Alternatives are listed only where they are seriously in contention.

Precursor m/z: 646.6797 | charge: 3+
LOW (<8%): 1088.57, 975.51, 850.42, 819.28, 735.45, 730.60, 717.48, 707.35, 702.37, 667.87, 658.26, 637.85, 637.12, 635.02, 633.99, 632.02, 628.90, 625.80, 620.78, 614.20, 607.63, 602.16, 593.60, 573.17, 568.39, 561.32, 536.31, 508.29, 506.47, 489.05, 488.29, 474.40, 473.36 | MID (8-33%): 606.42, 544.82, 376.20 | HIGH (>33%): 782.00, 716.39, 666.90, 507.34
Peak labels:
376.20,y1
507.34,y2
606.42,y3
735.45,y4
850.42,y5
975.51,b7
488.29,b7(2+)
1088.57,b8
544.82,b8(2+)
666.90,b10(2+)
716.39,b11(2+)
782.00,b12(2+)
508.29,y2 iso1
Candidate peptides:
1) (tmt)-SSSQENLLDEVMK(tmt)	very high
Modifications: a TMT 6/10/11-plex tag on the N-terminus and a TMT 6/10/11-plex tag on K13 | Formula: C76[13C]8H142N18[15N]2O29S | Share of listed intensity explained: 76% | Observed mass: 1937.017 Da | Residues the ladder does not order: S1-L7

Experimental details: The biological source of the sample is Homo sapiens. Conditions of this sample: fraction: 18. The protease here was trypsin. Spectra were acquired by CID fragmentation; the instrument was Orbitrap Fusion Lumos. Fragments were measured at unit resolution, so match them within 0.5 m/z.